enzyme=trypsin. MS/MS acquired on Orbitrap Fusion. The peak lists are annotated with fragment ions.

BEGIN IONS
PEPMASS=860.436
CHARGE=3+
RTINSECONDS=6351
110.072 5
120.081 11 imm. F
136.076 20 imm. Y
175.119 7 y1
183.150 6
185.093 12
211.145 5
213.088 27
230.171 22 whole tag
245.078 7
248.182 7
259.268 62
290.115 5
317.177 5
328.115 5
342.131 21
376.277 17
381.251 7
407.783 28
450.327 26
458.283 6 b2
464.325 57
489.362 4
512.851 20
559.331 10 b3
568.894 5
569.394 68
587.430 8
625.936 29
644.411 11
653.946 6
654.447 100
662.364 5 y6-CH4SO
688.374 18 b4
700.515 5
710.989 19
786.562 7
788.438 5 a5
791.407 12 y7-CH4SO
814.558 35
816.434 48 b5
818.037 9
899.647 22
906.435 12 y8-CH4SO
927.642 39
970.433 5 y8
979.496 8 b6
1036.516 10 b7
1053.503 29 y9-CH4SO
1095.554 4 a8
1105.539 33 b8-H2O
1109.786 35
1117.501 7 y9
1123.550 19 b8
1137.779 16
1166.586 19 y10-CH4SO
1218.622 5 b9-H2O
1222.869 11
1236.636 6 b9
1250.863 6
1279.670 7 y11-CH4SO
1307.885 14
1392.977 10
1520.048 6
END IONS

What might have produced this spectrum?
[TMT6plex]-DITEQYGSLLIFDEVM[Oxidation]TGFR
Conf.: near certain
Next best: n/a

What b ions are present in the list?
b2, b3, b4, b5, b6, b7, b8 and b9.

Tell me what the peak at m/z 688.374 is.
m/z 688.374: b4, the first 4 residues (DITE), charge 1+.

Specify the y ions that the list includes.
y1, y8 and y9.

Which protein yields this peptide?
Glutamate-1-semialdehyde 2,1-aminomutase (hemL, P30949), residues 228 to 247.